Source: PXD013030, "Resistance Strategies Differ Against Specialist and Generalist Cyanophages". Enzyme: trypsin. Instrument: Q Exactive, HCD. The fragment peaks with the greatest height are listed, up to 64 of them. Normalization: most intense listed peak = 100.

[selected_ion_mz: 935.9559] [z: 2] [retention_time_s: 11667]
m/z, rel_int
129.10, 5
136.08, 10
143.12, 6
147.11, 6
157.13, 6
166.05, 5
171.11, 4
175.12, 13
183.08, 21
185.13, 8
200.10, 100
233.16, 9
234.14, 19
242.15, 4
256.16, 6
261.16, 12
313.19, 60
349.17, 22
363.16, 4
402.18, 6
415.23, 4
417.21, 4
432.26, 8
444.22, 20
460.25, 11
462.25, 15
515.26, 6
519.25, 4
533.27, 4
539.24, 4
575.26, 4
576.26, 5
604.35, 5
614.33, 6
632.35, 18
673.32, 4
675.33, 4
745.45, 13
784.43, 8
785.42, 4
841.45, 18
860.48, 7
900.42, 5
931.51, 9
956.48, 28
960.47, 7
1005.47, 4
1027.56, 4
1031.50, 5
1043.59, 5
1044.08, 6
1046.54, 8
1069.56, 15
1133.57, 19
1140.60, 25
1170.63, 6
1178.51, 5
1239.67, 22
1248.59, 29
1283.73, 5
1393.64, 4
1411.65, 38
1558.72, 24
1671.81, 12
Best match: AQLFYDSDADLGLLN(deam)SK (very strong)
Modified residues: deamidation on N15; Theoretical neutral mass: 1869.8996 Da; Error: -1.3 ppm; Cleavages seen: 14 of 16; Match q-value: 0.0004; Order not fixed by the main ion series: A1-Q2, G12-L13
Explained peaks: y1-H2O+ at 129.10 | imm(Y) at 136.08 | internal LG-CO at 143.12 | y1+ at 147.11 | internal LG at 171.11 | b2-NH3+ at 183.08 | b2+ at 200.10 | internal LF-CO at 233.16 | y2+ at 234.14 | internal QL at 242.15 | internal LF at 261.16 | b3+ at 313.19 | y3+ at 349.17 | a4+ at 432.26 | b4+ at 460.25 | y4+ at 462.25 | y10-NH3++ at 515.26 | y6+ at 632.35 | y7+ at 745.45 | y8+ at 860.48 | y9+ at 931.51 | y10+ at 1046.54 | y11+ at 1133.57 | y12+ at 1248.59 | y13-H2O+ at 1393.64 | y13+ at 1411.65 | y14+ at 1558.72 | y15+ at 1671.81